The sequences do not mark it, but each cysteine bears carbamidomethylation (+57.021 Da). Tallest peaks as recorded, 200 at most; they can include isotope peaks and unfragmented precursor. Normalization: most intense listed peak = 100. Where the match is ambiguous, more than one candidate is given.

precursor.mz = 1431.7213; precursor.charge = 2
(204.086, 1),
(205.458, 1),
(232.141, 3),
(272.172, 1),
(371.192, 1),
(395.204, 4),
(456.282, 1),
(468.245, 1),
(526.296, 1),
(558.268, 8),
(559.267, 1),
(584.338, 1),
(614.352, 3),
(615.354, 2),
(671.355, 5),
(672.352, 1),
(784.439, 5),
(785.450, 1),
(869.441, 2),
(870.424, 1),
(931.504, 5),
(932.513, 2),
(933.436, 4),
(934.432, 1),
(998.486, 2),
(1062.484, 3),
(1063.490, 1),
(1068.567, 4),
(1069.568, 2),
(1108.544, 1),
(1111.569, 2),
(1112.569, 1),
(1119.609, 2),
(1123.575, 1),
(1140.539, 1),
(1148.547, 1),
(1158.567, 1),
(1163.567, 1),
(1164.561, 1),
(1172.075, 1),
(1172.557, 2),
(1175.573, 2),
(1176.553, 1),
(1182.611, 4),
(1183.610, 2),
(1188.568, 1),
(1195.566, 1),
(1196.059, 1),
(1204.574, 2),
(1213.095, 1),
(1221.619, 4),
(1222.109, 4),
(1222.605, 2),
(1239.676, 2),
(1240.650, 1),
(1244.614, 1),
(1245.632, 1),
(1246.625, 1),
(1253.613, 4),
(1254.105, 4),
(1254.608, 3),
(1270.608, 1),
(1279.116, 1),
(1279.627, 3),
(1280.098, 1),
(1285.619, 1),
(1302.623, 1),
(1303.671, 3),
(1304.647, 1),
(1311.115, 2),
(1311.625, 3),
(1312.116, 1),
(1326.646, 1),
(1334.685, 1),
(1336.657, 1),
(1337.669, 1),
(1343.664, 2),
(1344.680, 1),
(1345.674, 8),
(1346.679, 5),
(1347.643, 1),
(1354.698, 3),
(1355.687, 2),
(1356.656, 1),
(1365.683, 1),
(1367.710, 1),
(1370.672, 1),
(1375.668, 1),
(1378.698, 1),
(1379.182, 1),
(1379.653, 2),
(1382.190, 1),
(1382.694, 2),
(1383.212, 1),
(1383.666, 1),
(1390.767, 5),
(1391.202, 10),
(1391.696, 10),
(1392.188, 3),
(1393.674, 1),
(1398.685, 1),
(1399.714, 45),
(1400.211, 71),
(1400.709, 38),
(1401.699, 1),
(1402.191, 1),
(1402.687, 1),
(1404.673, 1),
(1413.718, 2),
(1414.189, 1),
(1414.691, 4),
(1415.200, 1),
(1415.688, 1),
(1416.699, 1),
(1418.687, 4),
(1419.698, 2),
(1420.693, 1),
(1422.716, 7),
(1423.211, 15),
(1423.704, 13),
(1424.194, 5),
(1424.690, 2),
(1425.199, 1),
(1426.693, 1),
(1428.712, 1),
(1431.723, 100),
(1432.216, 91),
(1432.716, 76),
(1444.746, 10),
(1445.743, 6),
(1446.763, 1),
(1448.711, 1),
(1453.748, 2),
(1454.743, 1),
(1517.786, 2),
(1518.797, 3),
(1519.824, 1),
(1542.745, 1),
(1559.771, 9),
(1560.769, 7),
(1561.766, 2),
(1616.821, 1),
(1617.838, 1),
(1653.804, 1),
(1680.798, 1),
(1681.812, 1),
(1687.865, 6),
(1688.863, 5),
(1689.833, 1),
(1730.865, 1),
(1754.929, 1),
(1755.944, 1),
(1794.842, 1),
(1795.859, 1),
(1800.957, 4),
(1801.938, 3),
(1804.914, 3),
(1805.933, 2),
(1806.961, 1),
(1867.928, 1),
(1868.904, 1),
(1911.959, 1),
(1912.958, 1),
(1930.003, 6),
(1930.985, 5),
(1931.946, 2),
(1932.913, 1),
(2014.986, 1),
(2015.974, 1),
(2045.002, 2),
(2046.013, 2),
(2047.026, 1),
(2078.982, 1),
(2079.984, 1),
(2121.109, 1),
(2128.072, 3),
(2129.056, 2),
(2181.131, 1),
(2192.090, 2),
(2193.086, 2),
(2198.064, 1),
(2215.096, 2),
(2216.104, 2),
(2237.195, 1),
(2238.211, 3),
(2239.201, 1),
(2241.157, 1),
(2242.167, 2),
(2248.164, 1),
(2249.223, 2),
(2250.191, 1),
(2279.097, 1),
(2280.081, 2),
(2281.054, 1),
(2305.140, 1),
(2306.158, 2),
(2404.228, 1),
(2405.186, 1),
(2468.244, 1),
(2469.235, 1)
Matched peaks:
232.14	y2
395.20	y3
558.27	y4
671.36	y5
784.44	y6
931.50	y7
1068.57	y8
1182.61	y9
1345.67	y10
1444.75	y11
1559.77	y12
1687.87	y13
1800.96	y14
1930.00	y15
2045.00	y16
2279.10	y18
1253.61	y20^2+
1311.12	y21^2+
456.28	b4
584.34	b5
933.44	b8
1062.48	b9
1175.57	b10
1303.67	b11
1418.69	b12
1517.79	b13
1680.80	b14
1794.84	b15
1931.95	b16
2078.98	b17
2192.09	b18
2305.14	b19
2468.24	b20
1542.75	y12-17
1911.96	y15-18
1912.96	y15-17
2128.07	y17-64
2215.10	y18-64
1195.57	y19-17^2+
1221.62	y20-64^2+
1244.61	y20-18^2+
1302.62	y21-17^2+
869.44	b8-64
998.49	b9-64
1111.57	b10-64
1354.70	b12-64
1616.82	b14-64
1730.87	b15-64
1867.93	b16-64
2014.99	b17-64
2241.16	b19-64
2404.23	b20-64
1399.71	prec-64^2+
1422.72	prec-18^2+
1423.21	prec-17^2+
1431.72	prec^2+
559.27	y4 M+1
672.35	y5 M+1
932.51	y7 M+1
934.43	b8 M+1
1063.49	b9 M+1
1069.57	y8 M+1
1112.57	b10-64 M+1
1183.61	y9 M+1
1196.06	y19-17^2+ M+1
1254.11	y20^2+ M+1
1254.61	y20^2+ M+2
1311.63	y21^2+ M+1
1312.12	y21^2+ M+2
1346.68	y10 M+1
1400.21	prec-64^2+ M+1
1400.71	prec-64^2+ M+2
1419.70	b12 M+1
1420.69	b12 M+2
1423.70	prec-17^2+ M+1
1424.19	prec-17^2+ M+2
1424.69	prec-17^2+ M+3
1432.22	prec^2+ M+1
1432.72	prec^2+ M+2
1445.74	y11 M+1
1518.80	b13 M+1
1560.77	y12 M+1
1561.77	y12 M+2
1617.84	b14-64 M+1
1681.81	b14 M+1
1688.86	y13 M+1
1795.86	b15 M+1
2015.97	b17-64 M+1
2046.01	y16 M+1
2047.03	y16 M+2
2079.98	b17 M+1
2193.09	b18 M+1
2216.10	y18-64 M+1
2242.17	b19-64 M+1
2306.16	b19 M+1
2469.24	b20 M+1
Proposed peptide: LKDVQSM(+15.99)DELKDVYNHFLLYYGR
Estimated probability: 99%
Modifications: oxidation on M7
Chemical formula: C130H196N32O39S
Theoretical neutral mass: 2861.4058 Da
Matched intensity: 80%
Cleavages seen: 19 of 22
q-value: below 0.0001
Protein: Transcription elongation factor SPT6 (SUPT6H, Q7KZ85)
Neutral mass: 2861.428 Da
Residues whose order the peaks leave open: L1-K2, S6-M7, G22-R23

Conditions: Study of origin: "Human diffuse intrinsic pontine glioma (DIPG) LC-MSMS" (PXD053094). The material is from Homo sapiens. Sample conditions: material: anti-Flag immunoprecipitate from whole-cell lysate; extract: Flag affinity pull-down, SDS-PAGE gel bands. Cleaved with trypsin. MS/MS on Q Exactive HF, fragmentation by HCD.